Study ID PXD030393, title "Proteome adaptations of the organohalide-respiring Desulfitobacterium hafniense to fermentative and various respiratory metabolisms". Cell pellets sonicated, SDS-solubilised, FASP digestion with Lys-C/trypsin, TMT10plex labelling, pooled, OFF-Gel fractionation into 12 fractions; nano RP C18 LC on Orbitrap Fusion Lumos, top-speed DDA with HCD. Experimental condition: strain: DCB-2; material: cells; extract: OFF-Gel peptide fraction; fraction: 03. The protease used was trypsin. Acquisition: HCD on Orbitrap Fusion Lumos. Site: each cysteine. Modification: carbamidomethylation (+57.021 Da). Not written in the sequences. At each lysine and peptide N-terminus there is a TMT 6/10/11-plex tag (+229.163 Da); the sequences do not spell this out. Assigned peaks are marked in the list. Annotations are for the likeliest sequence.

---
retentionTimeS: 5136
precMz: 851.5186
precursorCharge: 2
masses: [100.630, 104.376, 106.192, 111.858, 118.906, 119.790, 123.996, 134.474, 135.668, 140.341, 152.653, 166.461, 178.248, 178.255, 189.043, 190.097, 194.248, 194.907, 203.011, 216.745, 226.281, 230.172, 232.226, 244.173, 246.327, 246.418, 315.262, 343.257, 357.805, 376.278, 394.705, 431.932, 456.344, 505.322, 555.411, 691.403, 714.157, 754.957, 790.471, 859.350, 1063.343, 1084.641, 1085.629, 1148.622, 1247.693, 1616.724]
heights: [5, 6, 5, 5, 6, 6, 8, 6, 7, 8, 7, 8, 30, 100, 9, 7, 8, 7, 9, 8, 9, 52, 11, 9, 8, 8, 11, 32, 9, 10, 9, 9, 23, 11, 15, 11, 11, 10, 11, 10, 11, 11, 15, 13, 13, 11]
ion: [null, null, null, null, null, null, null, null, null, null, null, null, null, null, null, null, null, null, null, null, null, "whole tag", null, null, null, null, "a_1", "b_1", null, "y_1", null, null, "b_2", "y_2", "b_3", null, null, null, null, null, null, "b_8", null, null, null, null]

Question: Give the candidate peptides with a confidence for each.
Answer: IIVQNSAELEK, confident